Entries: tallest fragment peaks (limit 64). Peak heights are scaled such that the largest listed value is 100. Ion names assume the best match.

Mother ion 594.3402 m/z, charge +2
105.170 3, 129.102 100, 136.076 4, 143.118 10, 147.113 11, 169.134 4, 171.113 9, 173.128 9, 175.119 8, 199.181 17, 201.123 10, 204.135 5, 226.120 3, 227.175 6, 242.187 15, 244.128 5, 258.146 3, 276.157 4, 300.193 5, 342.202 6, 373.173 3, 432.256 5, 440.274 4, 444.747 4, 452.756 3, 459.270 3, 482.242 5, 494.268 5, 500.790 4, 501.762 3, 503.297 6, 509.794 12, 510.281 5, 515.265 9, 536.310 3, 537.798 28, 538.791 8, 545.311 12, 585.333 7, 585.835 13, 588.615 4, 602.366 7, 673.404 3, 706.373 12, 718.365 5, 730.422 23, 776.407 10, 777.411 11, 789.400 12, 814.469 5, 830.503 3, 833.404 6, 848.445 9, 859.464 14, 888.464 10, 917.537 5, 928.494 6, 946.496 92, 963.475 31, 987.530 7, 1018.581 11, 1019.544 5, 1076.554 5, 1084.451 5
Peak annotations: y1 +R = 175.119 | y4 +SGI = 432.256 | y5 +A = 503.297 | y6 +V = 602.366 | y7 +A = 673.404 | y8 +G = 730.422 | y9 +E = 859.464 | y10 +S = 946.496 | y11^2 +K = 537.798 | b2 +IK = 242.187 | y10-H2O = 928.494 | prec-H2O^2 = 585.333 | internal VAS = 258.146
Top hit: IKSEGAVASGIR (near certain)
Elemental formula: C50H90N16O17
Intensity explained: 32%
Bonds covered: 9 of 11
Taxon: Cellulophaga lytica
Neutral mass: 1186.666 Da
Order not shown by the fragments: S9-I11
Probably mixed in: LLDAASEASKGK [z=2] - y1 = 147.113 | y2 = 204.135 | b2 = 227.175 | b3 = 342.202 | y7 = 706.373 | y8 = 777.411 | y9 = 848.445 | y10 = 963.475 | y11 = 1076.554

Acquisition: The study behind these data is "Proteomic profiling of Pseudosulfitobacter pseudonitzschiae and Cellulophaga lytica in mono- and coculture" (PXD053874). Organisms in this study: Cellulophaga lytica and Pseudosulfitobacter pseudonitzschiae. Enzyme used for proteolysis: trypsin. Measured on Orbitrap Exploris 480 (HCD).